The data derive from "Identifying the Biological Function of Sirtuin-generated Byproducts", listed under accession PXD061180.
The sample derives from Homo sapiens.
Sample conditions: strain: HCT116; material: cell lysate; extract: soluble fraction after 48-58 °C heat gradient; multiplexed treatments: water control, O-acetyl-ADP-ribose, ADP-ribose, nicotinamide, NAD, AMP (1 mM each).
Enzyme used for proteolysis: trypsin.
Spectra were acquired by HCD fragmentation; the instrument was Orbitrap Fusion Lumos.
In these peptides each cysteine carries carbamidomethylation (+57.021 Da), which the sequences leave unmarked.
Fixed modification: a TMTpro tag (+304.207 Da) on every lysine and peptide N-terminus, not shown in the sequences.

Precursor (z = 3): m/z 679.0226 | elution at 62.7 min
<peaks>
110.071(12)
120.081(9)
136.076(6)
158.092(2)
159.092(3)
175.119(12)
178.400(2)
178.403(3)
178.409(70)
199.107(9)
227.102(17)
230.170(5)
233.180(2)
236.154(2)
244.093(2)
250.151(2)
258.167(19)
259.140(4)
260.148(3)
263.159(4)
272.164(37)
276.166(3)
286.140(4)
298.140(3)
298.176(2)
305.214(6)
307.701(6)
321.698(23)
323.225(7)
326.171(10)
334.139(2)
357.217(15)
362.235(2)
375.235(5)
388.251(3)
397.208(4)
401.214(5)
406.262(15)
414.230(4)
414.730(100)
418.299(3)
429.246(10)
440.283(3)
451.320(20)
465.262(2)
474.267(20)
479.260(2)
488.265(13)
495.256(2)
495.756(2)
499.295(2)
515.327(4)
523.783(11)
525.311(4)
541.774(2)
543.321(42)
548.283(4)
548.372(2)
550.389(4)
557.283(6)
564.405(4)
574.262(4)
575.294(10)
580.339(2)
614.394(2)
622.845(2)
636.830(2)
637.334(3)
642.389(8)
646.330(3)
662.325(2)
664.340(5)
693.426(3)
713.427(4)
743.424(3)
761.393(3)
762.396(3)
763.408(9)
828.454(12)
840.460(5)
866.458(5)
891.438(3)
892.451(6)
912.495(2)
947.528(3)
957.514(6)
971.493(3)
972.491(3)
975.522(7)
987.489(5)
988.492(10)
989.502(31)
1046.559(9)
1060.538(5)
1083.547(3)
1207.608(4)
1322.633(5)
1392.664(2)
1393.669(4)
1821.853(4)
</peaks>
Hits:
1. THVADFAPEVAW[Dioxidation]VTR - 0.90
Modifications: dioxidation on W12
Elemental formula: C86[13C]7H140N22[15N]2O27
Calculated mass: 2034.0495 Da
Explained intensity: 65%
Bonds covered: 13 of 14
Species: Homo sapiens
Precursor neutral mass: 2034.046 Da
Order not shown by the fragments: A11-W12
Identified fragments: {"414.730": "b5^2", "543.321": "b2", "272.164": "b2^2", "989.502": "y8", "321.698": "b3^2", "227.102": "internal PE", "406.262": "b1", "357.217": "b4^2", "488.265": "b6^2", "828.454": "b5", "110.071": "Imm-H", "175.119": "y1", "523.783": "b7^2", "575.294": "y4-H2O", "326.171": "internal PEV", "120.081": "Imm-F", "763.408": "y6", "199.107": "internal PE-CO", "1046.559": "b7", "642.389": "b3", "975.522": "b6", "957.514": "b6-H2O", "892.451": "y7", "305.214": "cleaved tag", "664.340": "y5", "375.235": "y3", "1060.538": "y9", "1322.633": "y11", "397.208": "internal APEV", "259.140": "y2-NH3", "1393.669": "y12", "1207.608": "y10", "515.327": "a2", "525.311": "b2-H2O", "713.427": "b4", "286.140": "internal VAD", "263.159": "b2-H2O^2", "947.528": "a6", "159.092": "Imm-W", "972.491": "y8-H2O M+1", "971.493": "y8-H2O", "276.166": "y2", "637.334": "b9^2 M+1", "646.330": "y5-H2O", "298.140": "internal APE", "479.260": "b6-H2O^2", "614.394": "a3", "636.830": "b9^2", "495.756": "y8^2 M+1", "158.092": "y1-NH3", "495.256": "y8^2", "334.139": "internal ADF"}